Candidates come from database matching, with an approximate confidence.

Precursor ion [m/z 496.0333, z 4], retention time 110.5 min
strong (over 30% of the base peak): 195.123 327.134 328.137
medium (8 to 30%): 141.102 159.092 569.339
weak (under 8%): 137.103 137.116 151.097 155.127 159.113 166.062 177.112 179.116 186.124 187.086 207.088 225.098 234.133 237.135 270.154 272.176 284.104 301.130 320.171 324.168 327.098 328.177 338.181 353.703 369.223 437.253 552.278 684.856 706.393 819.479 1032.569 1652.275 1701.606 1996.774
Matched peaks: 159.092: imm. W, 569.339: y5, 353.703: y6 2+, 155.127: y1, 706.393: y6, 270.154: y2, 819.479: y7, 137.116: y1-H2O, 272.176: a2, 369.223: y3
Suggested sequence: IWNVHSVLNVLHSLVDK[Label:13C(6)15N(2)], 90%
PTMs: a heavy SILAC label on K17; Chemical formula: C85[13C]6H145N23[15N]2O24; Error: +0.2 ppm; Intensity explained: 17%; Bond coverage: 6 of 16; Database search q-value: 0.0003; Protein match: Eukaryotic translation initiation factor 3 subunit L (EIF3L, Q9Y262); Organism: Homo sapiens; Stretches of unproven order: I1-V10, S13-L14

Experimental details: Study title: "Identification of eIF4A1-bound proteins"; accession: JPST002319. Taxonomy: Homo sapiens. SILAC labelling (light naive, heavy SBP-eIF4A1); streptavidin pulldown from lysates; pulldowns pooled; LC-MS/MS on Q Exactive. Proteins were subjected to digestion with trypsin. Instrument = Q Exactive.